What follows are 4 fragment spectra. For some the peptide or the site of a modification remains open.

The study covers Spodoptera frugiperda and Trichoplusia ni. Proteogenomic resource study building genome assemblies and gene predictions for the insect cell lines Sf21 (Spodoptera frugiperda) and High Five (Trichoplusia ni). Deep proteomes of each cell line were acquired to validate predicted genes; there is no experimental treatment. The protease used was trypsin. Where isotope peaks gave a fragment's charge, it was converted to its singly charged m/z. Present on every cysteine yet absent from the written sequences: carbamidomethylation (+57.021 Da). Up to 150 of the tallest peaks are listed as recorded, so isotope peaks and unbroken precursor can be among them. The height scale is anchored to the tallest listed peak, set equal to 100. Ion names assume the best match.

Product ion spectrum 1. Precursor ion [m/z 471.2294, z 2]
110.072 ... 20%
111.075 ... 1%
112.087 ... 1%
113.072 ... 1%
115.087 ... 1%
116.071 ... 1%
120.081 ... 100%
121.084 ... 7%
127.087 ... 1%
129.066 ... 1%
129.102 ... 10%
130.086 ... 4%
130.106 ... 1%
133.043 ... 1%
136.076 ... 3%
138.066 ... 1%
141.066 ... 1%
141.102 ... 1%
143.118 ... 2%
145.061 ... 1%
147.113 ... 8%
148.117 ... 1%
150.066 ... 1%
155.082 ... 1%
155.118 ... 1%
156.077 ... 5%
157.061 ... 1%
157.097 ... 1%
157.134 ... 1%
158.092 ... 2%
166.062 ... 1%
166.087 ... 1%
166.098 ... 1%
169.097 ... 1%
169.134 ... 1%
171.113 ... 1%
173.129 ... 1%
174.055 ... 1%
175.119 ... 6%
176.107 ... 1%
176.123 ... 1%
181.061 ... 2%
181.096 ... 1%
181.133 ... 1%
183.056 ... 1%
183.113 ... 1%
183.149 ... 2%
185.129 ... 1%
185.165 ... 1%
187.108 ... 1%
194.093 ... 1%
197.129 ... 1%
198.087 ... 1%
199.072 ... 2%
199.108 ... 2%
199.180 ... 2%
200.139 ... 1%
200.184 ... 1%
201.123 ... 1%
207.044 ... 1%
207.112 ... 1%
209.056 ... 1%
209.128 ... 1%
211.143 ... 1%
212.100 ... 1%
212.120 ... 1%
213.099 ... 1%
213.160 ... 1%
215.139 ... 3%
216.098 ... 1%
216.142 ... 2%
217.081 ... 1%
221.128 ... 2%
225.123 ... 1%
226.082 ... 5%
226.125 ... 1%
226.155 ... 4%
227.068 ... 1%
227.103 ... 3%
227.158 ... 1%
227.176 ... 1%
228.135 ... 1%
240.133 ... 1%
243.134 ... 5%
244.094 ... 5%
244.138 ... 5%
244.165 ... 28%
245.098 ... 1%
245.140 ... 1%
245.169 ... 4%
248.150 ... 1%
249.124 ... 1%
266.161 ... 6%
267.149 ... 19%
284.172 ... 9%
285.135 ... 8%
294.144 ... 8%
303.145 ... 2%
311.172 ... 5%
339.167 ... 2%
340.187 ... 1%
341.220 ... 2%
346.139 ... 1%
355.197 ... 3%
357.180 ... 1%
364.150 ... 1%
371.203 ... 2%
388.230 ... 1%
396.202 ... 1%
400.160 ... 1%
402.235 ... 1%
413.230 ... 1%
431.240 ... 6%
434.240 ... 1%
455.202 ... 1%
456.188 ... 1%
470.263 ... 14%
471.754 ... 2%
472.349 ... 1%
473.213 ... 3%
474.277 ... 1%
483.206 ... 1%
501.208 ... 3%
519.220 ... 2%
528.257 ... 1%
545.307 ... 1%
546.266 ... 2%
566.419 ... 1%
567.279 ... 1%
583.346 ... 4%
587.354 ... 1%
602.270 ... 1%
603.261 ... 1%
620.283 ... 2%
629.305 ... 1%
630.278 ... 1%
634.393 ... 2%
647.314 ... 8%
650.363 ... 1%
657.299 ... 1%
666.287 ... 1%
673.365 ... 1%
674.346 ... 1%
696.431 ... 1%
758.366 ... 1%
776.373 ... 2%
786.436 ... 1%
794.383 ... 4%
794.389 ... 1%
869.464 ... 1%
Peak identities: imm H (110.072), imm H M+1 (111.075), imm F (120.081), imm F M+1 (121.084), y1-H2O (129.102), y1-NH3 (130.086), y1-H2O M+1 (130.106), y1 (147.113), y1 M+1 (148.117), TD-H2O internal (199.072), TD internal (217.081), FT-CO internal (221.128), FT internal (249.124), y2-H2O (266.161), a2 (267.149), y2 (284.172), FH internal (285.135), FTD-H2O internal (346.139), FTD internal (364.150), DFH internal (400.160), y3-H2O (413.230), y3 (431.240), TDFH internal (501.208), y4-H2O (528.257), y4 (546.266), y5-H2O (629.305), y5 (647.314), y6-H2O (776.373), y6 (794.383)
Sequence: FFTDFHK
Chance of being right: 95%
Other candidates: n/a
Elemental formula: C47H60N10O11
Calculated mass: 940.4443 Da
Matched intensity: 53%
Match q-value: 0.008

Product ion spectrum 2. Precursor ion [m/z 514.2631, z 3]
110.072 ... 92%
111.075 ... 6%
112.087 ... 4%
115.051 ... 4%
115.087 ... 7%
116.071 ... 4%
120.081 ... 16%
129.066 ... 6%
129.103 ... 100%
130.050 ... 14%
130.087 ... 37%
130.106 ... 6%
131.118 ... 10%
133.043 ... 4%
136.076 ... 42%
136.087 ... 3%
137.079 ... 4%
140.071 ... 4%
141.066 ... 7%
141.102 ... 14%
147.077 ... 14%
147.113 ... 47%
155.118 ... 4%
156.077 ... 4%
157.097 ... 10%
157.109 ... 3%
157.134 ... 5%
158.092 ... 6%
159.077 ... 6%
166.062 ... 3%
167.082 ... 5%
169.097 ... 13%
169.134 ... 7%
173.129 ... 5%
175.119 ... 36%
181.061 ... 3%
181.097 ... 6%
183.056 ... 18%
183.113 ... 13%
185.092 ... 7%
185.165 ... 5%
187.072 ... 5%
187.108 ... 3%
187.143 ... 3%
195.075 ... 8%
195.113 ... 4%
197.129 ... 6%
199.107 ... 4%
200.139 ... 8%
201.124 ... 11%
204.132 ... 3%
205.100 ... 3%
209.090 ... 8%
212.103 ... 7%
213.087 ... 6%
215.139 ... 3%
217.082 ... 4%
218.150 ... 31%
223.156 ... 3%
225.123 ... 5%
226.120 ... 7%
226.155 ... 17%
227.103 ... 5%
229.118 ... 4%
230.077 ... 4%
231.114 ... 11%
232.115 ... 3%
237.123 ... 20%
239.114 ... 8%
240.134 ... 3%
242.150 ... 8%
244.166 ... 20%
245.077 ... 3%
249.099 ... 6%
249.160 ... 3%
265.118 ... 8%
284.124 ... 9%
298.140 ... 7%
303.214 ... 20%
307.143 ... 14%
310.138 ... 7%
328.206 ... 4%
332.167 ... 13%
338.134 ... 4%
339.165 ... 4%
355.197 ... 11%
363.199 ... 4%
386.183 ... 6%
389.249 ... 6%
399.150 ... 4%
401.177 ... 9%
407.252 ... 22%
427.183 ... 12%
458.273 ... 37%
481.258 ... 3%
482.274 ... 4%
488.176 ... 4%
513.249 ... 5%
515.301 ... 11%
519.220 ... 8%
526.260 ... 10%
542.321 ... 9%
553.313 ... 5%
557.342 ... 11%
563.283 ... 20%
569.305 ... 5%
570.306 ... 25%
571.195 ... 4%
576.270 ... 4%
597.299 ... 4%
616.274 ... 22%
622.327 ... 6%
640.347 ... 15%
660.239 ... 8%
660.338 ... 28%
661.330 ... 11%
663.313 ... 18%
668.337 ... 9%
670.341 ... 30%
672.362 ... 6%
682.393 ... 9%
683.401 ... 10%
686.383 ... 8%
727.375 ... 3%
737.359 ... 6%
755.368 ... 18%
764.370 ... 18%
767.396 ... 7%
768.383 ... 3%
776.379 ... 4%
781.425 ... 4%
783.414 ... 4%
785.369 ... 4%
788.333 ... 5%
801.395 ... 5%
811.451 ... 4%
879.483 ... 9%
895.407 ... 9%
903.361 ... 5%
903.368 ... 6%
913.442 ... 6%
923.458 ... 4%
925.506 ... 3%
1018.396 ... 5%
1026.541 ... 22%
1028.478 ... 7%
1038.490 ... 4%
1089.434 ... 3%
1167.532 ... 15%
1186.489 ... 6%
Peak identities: imm H (110.072), imm H M+1 (111.075), imm R-NH3 (112.087), y1-H2O (129.103), y1-NH3 (130.087), y1-H2O M+1 (130.106), imm C(cam) (133.043), imm Y (136.076), imm Y M+1 (137.079), y1 (147.113), b3²⁺ (204.132), y2 (307.143), PPD internal (310.138), b3 (407.252), y4 (519.220), a4 (542.321), b4 (570.306), y5 (616.274), b5 (683.401), b6 (811.451), b7 (925.506)
Sequence: RLHYLQNPPDCK
Chance of being right: 80%
Other candidates: something unlisted (prob. 20%)

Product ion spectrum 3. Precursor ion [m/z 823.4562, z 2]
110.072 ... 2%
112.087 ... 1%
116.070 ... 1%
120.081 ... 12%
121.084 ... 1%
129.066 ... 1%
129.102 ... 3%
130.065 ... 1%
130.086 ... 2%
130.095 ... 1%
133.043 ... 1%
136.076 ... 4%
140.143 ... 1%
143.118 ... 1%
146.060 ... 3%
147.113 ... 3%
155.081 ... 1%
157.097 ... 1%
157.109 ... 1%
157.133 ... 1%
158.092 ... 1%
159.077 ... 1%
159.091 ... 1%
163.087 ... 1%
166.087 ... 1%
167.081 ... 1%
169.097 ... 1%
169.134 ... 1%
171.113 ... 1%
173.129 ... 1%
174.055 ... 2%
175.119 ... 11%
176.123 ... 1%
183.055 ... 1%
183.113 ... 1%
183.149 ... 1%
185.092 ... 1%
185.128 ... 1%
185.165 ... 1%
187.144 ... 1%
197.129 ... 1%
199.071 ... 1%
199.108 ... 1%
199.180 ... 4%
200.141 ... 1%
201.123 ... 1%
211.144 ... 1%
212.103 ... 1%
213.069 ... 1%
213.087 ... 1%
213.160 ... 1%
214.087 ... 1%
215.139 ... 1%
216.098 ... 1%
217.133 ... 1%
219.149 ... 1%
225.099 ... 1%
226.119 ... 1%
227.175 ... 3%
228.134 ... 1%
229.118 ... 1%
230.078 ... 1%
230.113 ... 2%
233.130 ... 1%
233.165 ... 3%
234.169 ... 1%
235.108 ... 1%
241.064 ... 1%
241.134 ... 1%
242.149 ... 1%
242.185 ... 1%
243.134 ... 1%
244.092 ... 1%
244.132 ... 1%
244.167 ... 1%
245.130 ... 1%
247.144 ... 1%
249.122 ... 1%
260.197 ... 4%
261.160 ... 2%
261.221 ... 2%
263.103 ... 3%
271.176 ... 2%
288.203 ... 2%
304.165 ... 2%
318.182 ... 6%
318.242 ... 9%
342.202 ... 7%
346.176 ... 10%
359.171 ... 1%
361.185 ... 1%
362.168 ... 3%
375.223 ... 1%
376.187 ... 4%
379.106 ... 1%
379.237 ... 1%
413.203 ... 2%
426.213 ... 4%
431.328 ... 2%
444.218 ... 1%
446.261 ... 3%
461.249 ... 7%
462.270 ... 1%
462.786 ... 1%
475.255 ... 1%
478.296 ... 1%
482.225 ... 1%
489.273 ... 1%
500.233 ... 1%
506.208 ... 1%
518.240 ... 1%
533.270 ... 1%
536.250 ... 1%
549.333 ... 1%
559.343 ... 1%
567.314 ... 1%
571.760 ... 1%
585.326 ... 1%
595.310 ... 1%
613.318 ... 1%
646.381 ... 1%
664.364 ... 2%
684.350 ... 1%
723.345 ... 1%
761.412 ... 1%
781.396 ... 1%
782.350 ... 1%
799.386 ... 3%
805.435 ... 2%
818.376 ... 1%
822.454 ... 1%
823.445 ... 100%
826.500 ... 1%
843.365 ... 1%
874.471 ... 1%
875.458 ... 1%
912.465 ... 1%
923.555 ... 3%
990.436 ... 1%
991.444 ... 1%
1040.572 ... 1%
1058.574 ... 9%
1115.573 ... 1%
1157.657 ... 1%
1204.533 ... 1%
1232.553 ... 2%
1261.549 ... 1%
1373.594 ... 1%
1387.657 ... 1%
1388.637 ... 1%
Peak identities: none
Sequence: no confident match

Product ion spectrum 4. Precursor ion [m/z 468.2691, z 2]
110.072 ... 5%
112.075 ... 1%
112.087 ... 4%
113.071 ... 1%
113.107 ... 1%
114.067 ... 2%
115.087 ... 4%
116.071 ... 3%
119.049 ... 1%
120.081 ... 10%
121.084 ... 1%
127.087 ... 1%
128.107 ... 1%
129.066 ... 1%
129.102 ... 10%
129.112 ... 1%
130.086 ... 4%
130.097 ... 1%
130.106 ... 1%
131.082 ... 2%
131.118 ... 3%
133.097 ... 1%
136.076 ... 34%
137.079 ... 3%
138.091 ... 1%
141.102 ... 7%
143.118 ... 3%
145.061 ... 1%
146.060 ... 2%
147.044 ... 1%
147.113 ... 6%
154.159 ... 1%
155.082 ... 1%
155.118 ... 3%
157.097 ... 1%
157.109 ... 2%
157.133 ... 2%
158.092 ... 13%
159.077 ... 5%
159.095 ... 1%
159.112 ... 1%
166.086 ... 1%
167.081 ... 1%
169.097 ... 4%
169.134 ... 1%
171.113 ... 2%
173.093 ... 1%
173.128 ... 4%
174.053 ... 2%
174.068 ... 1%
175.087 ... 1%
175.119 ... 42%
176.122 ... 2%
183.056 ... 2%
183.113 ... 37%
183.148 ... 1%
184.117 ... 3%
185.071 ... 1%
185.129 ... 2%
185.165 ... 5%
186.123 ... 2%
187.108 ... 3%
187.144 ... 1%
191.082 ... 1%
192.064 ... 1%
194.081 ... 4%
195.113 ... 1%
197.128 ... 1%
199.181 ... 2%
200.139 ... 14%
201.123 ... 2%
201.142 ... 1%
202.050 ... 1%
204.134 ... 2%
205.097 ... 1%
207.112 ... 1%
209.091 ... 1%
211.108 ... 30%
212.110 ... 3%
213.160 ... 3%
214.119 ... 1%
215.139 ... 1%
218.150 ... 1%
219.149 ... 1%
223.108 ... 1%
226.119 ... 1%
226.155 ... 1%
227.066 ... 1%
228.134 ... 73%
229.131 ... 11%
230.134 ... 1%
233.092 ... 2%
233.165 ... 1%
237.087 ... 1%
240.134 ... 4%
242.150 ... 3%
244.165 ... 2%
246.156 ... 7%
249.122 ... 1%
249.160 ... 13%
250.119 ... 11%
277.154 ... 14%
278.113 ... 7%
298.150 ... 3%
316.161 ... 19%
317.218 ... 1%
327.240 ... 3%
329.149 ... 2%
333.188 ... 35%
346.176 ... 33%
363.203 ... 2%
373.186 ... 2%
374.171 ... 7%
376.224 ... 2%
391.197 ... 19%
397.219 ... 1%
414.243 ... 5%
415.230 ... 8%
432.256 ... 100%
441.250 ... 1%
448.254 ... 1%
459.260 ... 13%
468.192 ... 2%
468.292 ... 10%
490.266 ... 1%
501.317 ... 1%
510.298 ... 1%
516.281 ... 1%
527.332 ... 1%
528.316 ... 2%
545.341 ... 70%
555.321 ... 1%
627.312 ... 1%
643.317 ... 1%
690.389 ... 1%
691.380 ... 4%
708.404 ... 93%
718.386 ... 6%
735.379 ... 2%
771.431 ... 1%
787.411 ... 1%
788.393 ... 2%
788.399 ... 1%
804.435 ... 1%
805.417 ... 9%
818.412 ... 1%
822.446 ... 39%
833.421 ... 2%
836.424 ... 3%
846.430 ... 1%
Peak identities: imm R-NH3 (112.087), imm R (129.112), SA-CO internal (131.082), imm Y (136.076), imm Y M+1 (137.079), y1-H2O (157.109), y1-NH3 (158.092), SA internal (159.077), y1-NH3 M+1 (159.095), VS-CO internal (159.112), VS-H2O internal (169.097), y1 (175.119), y1 M+1 (176.122), LV-CO internal (185.165), VS internal (187.108), a2 (200.139), a2 M+1 (201.142), b2-NH3 (211.108), b2-NH3 M+1 (212.110), LV internal (213.160), b2 (228.134), y2-NH3 (229.131), y2-NH3 M+1 (230.134), y2 (246.156), YL-CO internal (249.160), NY-CO internal (250.119), YL internal (277.154), NY internal (278.113), y3-NH3 (316.161), y3 (333.188), a3 (363.203), b3-H2O (373.186), b3-NH3 (374.171), YLV internal (376.224), b3 (391.197), y4-H2O (414.243), y4-NH3 (415.230), y4 (432.256), parent-H2O²⁺ (459.260), NYLV internal (490.266), y5-H2O (527.332), y5-NH3 (528.316), y5 (545.341), y6-NH3 (691.380), y6 (708.404), y7-H2O (804.435), y7-NH3 (805.417), y7 (822.446)
Sequence: LNYLVSAR
Chance of being right: 90%
Other candidates: n/a
Elemental formula: C42H70N12O12
Calculated mass: 934.5236 Da
Matched intensity: 75%